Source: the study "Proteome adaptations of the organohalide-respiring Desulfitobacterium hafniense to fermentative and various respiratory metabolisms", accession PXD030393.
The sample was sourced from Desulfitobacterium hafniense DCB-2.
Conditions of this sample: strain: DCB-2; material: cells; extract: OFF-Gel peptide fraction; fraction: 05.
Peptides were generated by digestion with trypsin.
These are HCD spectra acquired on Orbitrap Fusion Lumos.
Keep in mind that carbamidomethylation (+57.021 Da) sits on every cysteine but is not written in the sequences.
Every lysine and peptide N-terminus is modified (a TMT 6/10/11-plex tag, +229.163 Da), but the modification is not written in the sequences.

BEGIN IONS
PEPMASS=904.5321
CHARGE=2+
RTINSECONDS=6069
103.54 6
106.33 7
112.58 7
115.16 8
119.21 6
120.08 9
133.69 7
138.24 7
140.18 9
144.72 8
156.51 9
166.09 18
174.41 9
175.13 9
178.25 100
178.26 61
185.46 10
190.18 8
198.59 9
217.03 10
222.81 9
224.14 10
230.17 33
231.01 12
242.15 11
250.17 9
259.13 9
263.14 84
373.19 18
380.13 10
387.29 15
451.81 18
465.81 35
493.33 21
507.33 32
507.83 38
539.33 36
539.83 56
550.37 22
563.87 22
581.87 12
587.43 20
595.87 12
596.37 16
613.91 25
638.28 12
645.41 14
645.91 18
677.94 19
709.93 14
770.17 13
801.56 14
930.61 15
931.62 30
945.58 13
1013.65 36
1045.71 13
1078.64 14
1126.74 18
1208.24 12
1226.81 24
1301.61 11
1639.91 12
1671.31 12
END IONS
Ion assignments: 166.09: y1 +F; 263.14: y2 +P; 587.43: b1 +K; 801.56: b3 +TL; 930.61: b4 +E; 539.33: b5++ +M(+15.99); 595.87: b6++ +I; 645.41: b7++ +V; 373.19: y3-H2O; 1013.65: b5-CH4SO; 1126.74: b6-CH4SO; 120.08: immonium F; 230.17: whole tag; 596.37: b6++ isotope; 645.91: b7++ isotope
Assignment: KTLEM(+15.99)IVQQPF (prob. 99%)
Mods: oxidation on M5; Molecular formula: C77[13C]8H140N16[15N]2O22S; Theoretical neutral mass: 1807.0319 Da; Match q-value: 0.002; Protein match: Small ribosomal subunit protein uS9 (rpsI, B8FW05); Species: Desulfitobacterium hafniense; Cleavage: one end was not made by the enzyme; Stretches of unproven order: T2-L3